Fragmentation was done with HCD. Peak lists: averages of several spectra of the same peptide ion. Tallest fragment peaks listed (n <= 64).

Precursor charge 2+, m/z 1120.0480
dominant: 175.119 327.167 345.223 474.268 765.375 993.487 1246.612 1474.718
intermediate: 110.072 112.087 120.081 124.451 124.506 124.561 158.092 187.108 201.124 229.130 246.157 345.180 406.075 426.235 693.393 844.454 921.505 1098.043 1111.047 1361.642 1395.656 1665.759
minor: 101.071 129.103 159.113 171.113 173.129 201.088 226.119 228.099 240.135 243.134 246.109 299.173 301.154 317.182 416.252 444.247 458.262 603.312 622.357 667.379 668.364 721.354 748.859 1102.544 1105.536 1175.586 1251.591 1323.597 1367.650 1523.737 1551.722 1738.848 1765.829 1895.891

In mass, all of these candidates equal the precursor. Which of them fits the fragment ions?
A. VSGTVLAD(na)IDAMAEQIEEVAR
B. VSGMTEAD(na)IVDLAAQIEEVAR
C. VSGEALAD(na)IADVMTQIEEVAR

Answer: A
Counting the matched b and y ions gives 17 for A, 10 for B and 13 for C.

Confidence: very high
Marked peaks: 101.071 imm Q; 112.087 imm R-NH3; 158.092 y1-NH3; 159.113 a2; 171.113 internal VA; 173.129 internal TV-CO; 175.119 y1; 187.108 b2; 201.088 internal AE; 201.124 internal TV; 226.119 b3-H2O; 228.099 internal SGT-H2O; 229.130 y2-NH3; 243.134 internal IE; 246.109 internal SGT; 246.157 y2; 317.182 a4; 327.167 b4-H2O; 345.180 b4; 345.223 y3; 416.252 a5; 426.235 b5-H2O; 444.247 b5; 474.268 y4; 603.312 y5; 765.375 b8; 844.454 y7; 993.487 b10; 1111.047 prec-H2O++; 1175.586 y10; 1246.612 y11; 1361.642 y12; 1367.650 a14; 1395.656 b14; 1474.718 y13; 1665.759 y15-NH3; 1765.829 b17